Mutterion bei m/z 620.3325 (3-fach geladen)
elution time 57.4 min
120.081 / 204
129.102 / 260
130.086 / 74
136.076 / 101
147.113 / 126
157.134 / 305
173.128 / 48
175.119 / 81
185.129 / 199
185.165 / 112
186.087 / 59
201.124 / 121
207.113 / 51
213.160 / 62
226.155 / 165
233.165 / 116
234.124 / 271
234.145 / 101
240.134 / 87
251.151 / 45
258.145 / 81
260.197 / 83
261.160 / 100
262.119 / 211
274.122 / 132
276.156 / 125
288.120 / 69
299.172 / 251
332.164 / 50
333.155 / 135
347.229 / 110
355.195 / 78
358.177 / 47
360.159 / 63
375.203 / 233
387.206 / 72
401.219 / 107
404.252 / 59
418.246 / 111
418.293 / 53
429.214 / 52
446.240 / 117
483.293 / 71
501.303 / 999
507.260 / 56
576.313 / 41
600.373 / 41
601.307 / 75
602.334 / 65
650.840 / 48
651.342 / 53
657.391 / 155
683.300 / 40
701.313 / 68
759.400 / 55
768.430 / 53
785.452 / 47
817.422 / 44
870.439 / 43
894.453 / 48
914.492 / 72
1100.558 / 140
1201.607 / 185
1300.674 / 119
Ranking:
1. LANFIVTGEEQGVPKEK [0.99]
Mods: none
Theoretical neutral mass: 1857.9836 Da
Matched intensity: 78%
Protein's organism: Homo sapiens
Neutral mass: 1857.976 Da
Explained peaks: 120.081: imm(F), 129.102: y1-H2O, 130.086: y1-NH3, 147.113: y1, 157.134: a2, 173.128: internal-VT-CO, 185.129: b2, 185.165: internal-IV-CO, 186.087: internal-AN, 201.124: internal-VT, 213.160: internal-IV, 226.155: internal-PK, 233.165: internal-FI-CO, 234.124: internal-NF-CO, 258.145: y2-H2O, 261.160: internal-FI, 262.119: internal-NF, 276.156: y2, 288.120: internal-TGE, 299.172: b3, 333.155: internal-ANF, 355.195: internal-PKE, 375.203: internal-NFI, 404.252: y3, 418.246: a4, 429.214: b4-NH3, 446.240: b4, 483.293: y4-H2O, 501.303: y4, 600.373: y5, 601.307: y11++, 650.840: y12++, 651.342: y12++ 13C, 657.391: y6, 768.430: y7-NH3, 785.452: y7, 914.492: y8, 1100.558: y10, 1201.607: y11, 1300.674: y12

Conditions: organism=Homo sapiens. Tandem mass spectra were obtained by HCD.